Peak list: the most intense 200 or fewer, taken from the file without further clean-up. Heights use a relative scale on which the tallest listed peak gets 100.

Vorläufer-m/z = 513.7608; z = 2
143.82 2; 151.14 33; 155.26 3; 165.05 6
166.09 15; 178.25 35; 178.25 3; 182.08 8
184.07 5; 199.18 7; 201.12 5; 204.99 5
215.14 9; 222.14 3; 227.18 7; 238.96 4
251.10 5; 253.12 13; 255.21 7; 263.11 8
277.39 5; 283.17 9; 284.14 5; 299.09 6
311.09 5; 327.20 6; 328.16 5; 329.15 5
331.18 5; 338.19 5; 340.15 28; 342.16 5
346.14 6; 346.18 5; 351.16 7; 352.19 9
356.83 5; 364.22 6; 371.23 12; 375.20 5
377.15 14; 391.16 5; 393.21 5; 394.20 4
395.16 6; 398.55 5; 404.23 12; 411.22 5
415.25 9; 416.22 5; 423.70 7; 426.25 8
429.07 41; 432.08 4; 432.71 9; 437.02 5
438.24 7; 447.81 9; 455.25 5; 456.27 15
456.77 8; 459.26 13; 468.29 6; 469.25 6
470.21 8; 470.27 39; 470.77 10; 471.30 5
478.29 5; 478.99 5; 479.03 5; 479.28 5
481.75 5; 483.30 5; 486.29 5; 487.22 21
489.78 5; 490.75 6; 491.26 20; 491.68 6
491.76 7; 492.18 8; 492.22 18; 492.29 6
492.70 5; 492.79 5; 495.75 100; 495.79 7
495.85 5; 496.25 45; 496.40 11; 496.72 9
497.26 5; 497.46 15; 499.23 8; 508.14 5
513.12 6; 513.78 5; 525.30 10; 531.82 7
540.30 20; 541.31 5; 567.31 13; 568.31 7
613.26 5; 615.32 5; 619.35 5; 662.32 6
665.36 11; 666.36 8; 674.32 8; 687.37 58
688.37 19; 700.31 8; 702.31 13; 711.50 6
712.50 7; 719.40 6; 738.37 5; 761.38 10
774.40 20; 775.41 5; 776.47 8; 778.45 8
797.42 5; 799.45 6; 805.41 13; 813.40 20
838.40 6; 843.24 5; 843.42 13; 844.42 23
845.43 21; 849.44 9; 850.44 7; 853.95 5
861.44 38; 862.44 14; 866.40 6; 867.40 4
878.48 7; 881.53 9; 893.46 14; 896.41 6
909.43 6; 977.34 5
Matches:
1. IPSELFSSF (0.98)
Molecular formula: C49H71N9O15
Error: +0.1 ppm
Peak labels: y1 at 166.09, y2 at 253.12, y3 at 340.15, y4 at 487.22, b5 at 540.30, b5 13C at 541.31, b6 at 687.37, b6 13C at 688.37, b7 at 774.40, b7 13C at 775.41, b8-H2O at 843.42, b8 at 861.44, b8 13C at 862.44

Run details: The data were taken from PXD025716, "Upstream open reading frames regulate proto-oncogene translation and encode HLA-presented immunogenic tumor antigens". Derived from Homo sapiens. The sample: material: CD34-enriched hematopoietic progenitor cells from mobilized blood; clinical group: benign (no hematological malignancy); extract: HLA class I peptides (W6/32 immunoaffinity); method: nano-LC-MS/MS, Orbitrap Fusion Lumos, CID, positive. The analysis was done without digesting the sample with a protease. Spectra were acquired by CID fragmentation.